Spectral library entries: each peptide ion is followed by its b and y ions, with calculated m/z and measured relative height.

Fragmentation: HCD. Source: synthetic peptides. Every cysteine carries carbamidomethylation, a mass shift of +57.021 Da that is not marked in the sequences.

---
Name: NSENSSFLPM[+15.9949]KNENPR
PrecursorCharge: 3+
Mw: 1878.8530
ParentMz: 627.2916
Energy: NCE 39
mass: [175.119,202.082,272.172,331.125,379.201,386.215,452.719,501.245,515.257,557.787,629.300,674.838,718.354,757.395,904.431,1001.483,1114.567,1261.636]
intensity: [290,697,393,291,128,285,124,999,213,149,655,68,71,689,118,940,117,44]
label: ["y1","b2","y2","b3","y6^2","y3","y7^2","y8^2","y4","y9^2","y5","y11^2","y12^2","y6","y7","y8","y9","y10"]

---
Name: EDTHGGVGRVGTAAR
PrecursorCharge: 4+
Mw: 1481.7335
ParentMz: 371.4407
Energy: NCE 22
mass: [123.582,159.100,175.119,209.624,245.077,246.156,296.179,315.186,317.193,334.193,365.720,379.879,394.230,413.562,418.241,443.764,451.904,472.275,475.262,500.786,569.315,574.331]
intensity: [2,14,27,7,3,102,15,2,100,2,12,174,999,295,14,132,286,47,13,195,13,9]
label: ["y2^2","y3^2","y1","y4^2","b2","y2","y9^3","y10^3","y3","y11^3","y7^2","y12^3","y8^2","y13^3","y4","y9^2","y14^3","y10^2","y5","y11^2","y12^2","y6"]

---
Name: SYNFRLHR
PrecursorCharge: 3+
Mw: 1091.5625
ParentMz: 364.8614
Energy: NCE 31
mass: [156.593,175.119,213.135,251.103,291.185,312.178,364.719,421.741,425.262,503.272,728.431]
intensity: [2,449,3,31,32,81,172,999,126,418,2]
label: ["y2^2","y1","y3^2","b2","y4^2","y2","y5^2","y6^2","y3","y7^2","y5"]

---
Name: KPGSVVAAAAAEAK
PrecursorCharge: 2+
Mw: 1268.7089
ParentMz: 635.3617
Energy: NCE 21
mass: [147.113,218.150,226.155,347.193,370.208,418.230,426.751,462.269,469.277,560.304,562.309,568.345,571.314,702.378,781.457,801.446,852.494,900.515,923.531,987.547,1044.568,1052.573,1123.611,1141.621]
intensity: [266,786,365,86,51,56,84,68,153,55,81,103,999,172,52,181,58,80,106,57,278,582,195,352]
label: ["y1","y2","b2","y3","b4","y4","b10^2","b11^2","b5","y6","b13^2","b6","y13^2","y8","b9","y9","b10","y10","b11","y11","y12","b12","b13","y13"]

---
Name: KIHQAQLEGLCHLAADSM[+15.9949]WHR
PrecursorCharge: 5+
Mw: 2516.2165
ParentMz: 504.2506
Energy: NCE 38
mass: [127.087,156.593,175.119,190.126,242.186,249.632,254.156,289.674,312.178,323.150,353.703,366.666,410.245,424.179,459.698,474.767,495.217,498.257,503.277,507.304,578.341,620.288,645.293,706.399,732.325,785.356,800.425,847.352,893.457,918.389,989.426,1005.548,1102.510,1103.530]
intensity: [56,94,999,132,42,105,186,222,717,56,166,101,93,61,94,52,54,958,85,127,151,92,51,179,176,63,51,132,42,140,143,87,91,43]
label: ["b3^3","y2^2","y1","b3^2","b2","y3^2","b4^2","b5^2","y2","y4^2","b6^2","y5^2","b7^2","y6^2","y7^2","b8^2","y8^2","y3","b9^2","b4","b5","y10^2","y4","b6","y5","y13^2","b14^2","y6","b16^2","y7","y8","b9","y9","b19^2"]

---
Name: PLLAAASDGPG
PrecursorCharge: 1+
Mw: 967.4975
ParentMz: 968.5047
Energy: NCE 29
mass: [173.092,211.144,230.114,324.228,345.140,395.265,432.173,466.302,503.210,537.340,574.247,624.372,645.284,739.398,758.368,796.420,871.452,893.473]
intensity: [222,496,166,700,150,884,125,999,199,837,213,267,141,659,78,253,9,15]
label: ["y2","b2","y3","b3","y4","b4","y5","b5","y6","b6","y7","b7","y8","b8","y9","b9","y10","b10"]